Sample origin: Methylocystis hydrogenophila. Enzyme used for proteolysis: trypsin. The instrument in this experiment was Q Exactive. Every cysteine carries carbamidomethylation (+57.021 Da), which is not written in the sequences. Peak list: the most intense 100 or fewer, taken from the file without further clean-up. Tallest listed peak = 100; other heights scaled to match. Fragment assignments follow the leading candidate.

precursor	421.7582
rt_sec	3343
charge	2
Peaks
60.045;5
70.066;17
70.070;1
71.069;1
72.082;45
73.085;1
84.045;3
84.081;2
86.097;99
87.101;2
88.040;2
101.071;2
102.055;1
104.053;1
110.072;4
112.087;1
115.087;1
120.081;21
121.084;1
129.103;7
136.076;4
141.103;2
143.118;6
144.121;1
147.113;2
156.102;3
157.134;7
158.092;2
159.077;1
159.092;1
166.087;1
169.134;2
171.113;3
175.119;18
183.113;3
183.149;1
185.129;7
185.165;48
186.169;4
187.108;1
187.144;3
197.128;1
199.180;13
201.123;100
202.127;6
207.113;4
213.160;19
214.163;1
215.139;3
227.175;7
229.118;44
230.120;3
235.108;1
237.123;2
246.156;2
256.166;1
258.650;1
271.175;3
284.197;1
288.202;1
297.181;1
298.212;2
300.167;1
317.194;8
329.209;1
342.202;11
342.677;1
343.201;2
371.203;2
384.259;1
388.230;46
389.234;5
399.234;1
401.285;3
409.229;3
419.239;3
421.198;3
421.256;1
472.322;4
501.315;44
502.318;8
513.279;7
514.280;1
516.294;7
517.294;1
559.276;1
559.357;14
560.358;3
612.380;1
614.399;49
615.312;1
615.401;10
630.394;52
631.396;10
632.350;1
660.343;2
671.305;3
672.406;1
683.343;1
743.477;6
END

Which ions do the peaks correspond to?
mz,ion
175.12,y1 +R
246.16,y2 +A
317.19,y3 +A
388.23,y4 +A
501.32,y5 +L
614.40,y6 +L
229.12,b2 +DI
342.20,b3 +L
158.09,y1-NH3
300.17,y3-NH3
371.20,y4-NH3
88.04,a1
201.12,a2
157.13,int LA-CO
185.13,int LA
199.18,int IL-CO
227.18,int IL
256.17,int LAA
298.21,int LLA
86.10,L/I immonium
112.09,R-NH3 immonium
87.10,L/I immonium M+1
202.13,a2 M+1
230.12,b2 M+1
389.23,y4 M+1
502.32,y5 M+1
615.40,y6 M+1

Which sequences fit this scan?
DILLAAAR
Confidence in the match: very strong, 99%

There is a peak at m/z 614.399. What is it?
The ion observed at m/z 614.399 is y6. It represents the last 6 residues (LLAAAR), charge 1+.